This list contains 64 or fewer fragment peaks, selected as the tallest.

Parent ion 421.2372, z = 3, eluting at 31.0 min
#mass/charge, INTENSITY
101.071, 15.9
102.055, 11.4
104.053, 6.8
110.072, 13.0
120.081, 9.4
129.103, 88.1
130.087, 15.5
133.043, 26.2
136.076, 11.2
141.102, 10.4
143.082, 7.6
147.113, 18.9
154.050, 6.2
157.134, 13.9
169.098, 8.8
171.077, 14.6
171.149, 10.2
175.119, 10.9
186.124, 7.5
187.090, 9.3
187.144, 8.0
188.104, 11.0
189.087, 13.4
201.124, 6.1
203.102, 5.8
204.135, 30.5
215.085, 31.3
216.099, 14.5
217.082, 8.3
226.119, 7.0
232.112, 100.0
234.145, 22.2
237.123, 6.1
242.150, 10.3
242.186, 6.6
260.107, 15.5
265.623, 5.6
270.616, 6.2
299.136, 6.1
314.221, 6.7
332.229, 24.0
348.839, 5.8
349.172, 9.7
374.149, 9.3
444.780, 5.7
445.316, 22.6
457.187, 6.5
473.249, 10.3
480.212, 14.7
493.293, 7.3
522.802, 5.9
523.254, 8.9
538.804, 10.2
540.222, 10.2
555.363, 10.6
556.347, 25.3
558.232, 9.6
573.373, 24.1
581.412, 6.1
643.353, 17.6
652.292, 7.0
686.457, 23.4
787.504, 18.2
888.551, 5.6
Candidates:
1. C[Carbamidomethyl]VNTTLQIKGK - confident, 99%
Mods: carbamidomethylation on C1 | Mass error: +3.0 ppm | Backbone bonds with an ion: 9 of 10 | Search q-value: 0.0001 | Taxon: Homo sapiens | Measured neutral mass: 1260.690 Da
Peaks accounted for:
a2: 232.112
y1-H2O: 129.103
y2: 204.135
a1: 133.043
y5-NH3: 556.347
y5: 573.373
y3: 332.229
y6: 686.457
y4: 445.316
y1: 147.113
y7: 787.504
Q immonium: 101.071
y1-NH3: 130.087
b2: 260.107
NT internal: 216.099
NT-CO internal: 188.104
LQ internal: 242.150
b5-H2O: 558.232
b3: 374.149
y2-H2O: 186.124
y9-NH3^2: 493.293
y3-H2O: 314.221
IK internal: 242.186
b4-H2O: 457.187
TT internal: 203.102
y8^2: 444.780
y8: 888.551

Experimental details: Sample: Homo sapiens. Sample details: material: healthy skin; clinical group: healthy volunteer. Proteolysis: trypsin. Spectra from Q Exactive, fragmentation method HCD.